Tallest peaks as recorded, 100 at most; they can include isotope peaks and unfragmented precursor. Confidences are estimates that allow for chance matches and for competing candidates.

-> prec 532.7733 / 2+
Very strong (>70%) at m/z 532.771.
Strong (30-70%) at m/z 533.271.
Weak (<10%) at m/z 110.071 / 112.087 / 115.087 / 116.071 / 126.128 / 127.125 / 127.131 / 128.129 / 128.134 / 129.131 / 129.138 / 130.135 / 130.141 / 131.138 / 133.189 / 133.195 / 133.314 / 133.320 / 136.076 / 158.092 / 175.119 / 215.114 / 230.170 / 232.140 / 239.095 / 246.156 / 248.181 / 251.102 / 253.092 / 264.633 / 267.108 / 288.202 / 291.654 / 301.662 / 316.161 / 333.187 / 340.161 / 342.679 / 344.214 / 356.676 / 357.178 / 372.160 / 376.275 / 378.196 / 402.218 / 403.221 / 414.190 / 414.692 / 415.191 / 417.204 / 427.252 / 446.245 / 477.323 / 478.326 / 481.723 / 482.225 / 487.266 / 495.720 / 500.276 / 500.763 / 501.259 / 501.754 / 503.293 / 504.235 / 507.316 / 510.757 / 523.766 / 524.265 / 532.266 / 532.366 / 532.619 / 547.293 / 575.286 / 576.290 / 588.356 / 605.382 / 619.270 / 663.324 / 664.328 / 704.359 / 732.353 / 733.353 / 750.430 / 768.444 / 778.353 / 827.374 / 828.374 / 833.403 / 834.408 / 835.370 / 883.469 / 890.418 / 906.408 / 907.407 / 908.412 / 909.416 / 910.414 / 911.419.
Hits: {"[TMT6plex]-GDC[Carbamidomethyl]GLTGR": "99%"}
Modified residues: a TMT 6/10/11-plex tag on the N-terminus and carbamidomethylation on C3 | Elemental formula: C39[13C]4H74N13[15N]O15S | Calculated monoisotopic mass: 1063.5283 Da | Matched intensity: 73% | Bond coverage: 7 of 7 | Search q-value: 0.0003 | Protein: S-adenosylmethionine synthase (metK, A0A6P1ZJX8) | Species: Oceanidesulfovibrio marinus | Precursor neutral mass: 1063.532 Da | Specificity: one end was not made by the enzyme | Order not shown by the fragments: none
Ion assignments:
- immonium R-NH3, 112.087
- reporter, 126.128
- reporter, 127.125
- reporter, 127.131
- reporter, 128.129
- reporter, 128.134
- reporter, 129.131
- reporter, 129.138
- reporter, 130.135
- reporter, 130.141
- reporter, 131.138
- y1-NH3, 158.092
- y1, 175.119
- y2-NH3, 215.114
- tag ion, 230.170
- y2, 232.140
- y3-NH3, 316.161
- y3, 333.187
- b2, 402.218
- b2 iso1, 403.221
- y5, 503.293
- p-H2O^2, 523.766
- p-H2O^2 iso1, 524.265
- p^2, 532.771
- p^2 iso1, 533.271
- b4, 619.270
- y6, 663.324
- y6 iso1, 664.328
- a5, 704.359
- b5, 732.353
- b5 iso1, 733.353
- y7, 778.353
- b6, 833.403
- b6 iso1, 834.408
- b7, 890.418

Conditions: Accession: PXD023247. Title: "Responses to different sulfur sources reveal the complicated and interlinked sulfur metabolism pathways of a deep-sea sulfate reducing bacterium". Sample origin: Oceanidesulfovibrio marinus. Conditions of this sample: run type: fraction series; strain: CS1; material: cells. Enzyme used for proteolysis: trypsin. Fragmentation was carried out by HCD, with Q Exactive Plus as the instrument.